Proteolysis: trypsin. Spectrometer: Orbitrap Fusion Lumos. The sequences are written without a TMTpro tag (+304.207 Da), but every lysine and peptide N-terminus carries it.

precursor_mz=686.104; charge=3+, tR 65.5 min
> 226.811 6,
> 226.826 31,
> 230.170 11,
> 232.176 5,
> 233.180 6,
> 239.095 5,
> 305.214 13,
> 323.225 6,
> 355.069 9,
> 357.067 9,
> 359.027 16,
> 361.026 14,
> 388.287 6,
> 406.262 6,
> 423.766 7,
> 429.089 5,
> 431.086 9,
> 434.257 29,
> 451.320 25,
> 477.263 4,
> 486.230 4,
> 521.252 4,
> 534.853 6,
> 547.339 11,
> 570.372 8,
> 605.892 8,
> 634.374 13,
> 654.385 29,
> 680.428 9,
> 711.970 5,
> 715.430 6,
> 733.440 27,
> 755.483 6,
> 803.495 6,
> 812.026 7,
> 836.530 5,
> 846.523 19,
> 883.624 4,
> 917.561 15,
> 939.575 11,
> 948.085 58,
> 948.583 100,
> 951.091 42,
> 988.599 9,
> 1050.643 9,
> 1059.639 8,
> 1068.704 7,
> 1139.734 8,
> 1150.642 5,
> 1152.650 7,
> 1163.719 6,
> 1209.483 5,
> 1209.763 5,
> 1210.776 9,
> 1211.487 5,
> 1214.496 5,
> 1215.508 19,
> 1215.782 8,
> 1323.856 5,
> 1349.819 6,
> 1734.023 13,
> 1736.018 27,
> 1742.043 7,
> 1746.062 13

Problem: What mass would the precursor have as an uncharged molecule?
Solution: M = (m/z − 1.00728) × 3 = 2055.290 Da.

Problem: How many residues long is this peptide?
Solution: Its length is 11 residues.

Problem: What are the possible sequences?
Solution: EISVLAAANKK
ID confidence: very high

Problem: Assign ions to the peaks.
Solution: 305.214 intact tag, 406.262 a1+, 434.257 b1+, 451.320 y1+, 534.853 y4++, 547.339 b2+, 570.372 y5++, 605.892 y6++, 634.374 b3+, 680.428 precursor-NH3+++, 711.970 y8++, 715.430 b4-H2O+, 733.440 b4+, 755.483 y9++, 803.495 b10++, 812.026 y10++, 846.523 b5+, 883.624 y2+, 917.561 b6+, 988.599 b7+, 1059.639 b8+, 1068.704 y4+, 1139.734 y5+, 1210.776 y6+, 1323.856 y7+

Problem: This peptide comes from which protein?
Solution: Two-component response regulator (Bd2402, Q6MKI8), residues 613 to 623.